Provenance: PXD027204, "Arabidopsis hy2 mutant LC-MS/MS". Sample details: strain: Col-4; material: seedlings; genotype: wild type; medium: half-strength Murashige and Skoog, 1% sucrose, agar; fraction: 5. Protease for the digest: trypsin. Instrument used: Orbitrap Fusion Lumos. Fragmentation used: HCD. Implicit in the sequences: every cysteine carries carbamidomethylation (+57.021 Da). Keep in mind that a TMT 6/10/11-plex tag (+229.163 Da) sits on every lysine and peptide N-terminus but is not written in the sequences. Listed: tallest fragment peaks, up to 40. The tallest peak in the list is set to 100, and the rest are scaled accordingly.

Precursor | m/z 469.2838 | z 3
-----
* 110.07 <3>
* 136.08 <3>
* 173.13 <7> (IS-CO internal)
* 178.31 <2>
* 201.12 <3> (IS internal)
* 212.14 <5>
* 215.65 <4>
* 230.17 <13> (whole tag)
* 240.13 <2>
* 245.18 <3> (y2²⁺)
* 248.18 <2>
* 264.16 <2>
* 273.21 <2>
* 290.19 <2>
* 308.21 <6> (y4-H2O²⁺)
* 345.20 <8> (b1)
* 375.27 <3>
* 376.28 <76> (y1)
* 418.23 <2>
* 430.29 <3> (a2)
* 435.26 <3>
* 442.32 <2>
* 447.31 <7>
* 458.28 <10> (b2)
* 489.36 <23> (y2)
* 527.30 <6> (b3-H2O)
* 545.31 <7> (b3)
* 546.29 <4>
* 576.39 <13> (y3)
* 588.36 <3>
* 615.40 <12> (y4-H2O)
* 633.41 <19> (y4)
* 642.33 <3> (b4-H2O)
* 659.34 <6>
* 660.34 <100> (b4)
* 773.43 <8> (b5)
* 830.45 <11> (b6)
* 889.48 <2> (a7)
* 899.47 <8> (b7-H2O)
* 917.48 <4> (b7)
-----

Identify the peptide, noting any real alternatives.
1) DISDLGSLK | high, 99%

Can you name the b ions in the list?
b1, b2, b3, b4, b5, b6 and b7.

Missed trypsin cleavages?
The peptide contains none.

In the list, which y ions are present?
y1, y2, y3 and y4.

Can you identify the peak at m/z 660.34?
m/z 660.34 is assigned as b4, that is, the first 4 residues (DISD), charge 1+.